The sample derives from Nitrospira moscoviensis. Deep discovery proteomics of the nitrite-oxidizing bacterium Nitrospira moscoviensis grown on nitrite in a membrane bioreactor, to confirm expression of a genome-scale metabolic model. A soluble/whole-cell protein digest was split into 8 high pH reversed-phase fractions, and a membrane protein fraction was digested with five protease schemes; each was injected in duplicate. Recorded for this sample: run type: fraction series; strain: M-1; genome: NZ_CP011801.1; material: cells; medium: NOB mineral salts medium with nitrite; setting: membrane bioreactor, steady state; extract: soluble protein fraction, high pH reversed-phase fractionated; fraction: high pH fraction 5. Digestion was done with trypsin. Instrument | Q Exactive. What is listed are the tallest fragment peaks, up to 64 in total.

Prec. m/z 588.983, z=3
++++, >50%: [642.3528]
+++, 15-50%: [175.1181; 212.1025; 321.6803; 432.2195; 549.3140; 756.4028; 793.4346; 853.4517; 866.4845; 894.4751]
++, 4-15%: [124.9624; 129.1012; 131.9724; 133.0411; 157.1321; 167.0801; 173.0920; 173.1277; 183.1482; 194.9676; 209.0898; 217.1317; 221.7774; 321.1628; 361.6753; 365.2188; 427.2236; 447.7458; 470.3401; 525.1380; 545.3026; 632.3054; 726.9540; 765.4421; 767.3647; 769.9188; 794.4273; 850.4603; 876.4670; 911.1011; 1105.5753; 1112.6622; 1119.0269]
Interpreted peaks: 175.12 -> y1 +R; 432.22 -> y3 +QE; 545.30 -> y4 +I; 642.35 -> y5 +P; 321.68 -> y5²⁺; 756.40 -> y6 +N; 853.45 -> y7 +P; 427.22 -> y7²⁺; 769.92 -> y13²⁺; 209.09 -> b2-H2O; 549.31 -> b5-H2O; 793.43 -> b7-H2O; 794.43 -> b7-NH3; 894.48 -> b8-H2O; 447.75 -> b8-H2O²⁺; 1105.58 -> b10-H2O; 212.10 -> int(PN)
Suggested sequence: EPALRPFTPNPIQER
ID confidence: confident
Molecular formula: C79H125N23O23 | Calculated monoisotopic mass: 1763.9319 Da | Intensity explained: 63% | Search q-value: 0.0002 | From protein: Uncharacterized protein (NITMOv2_1173, A0A0K2G9R6) | Measured neutral mass: 1763.927 Da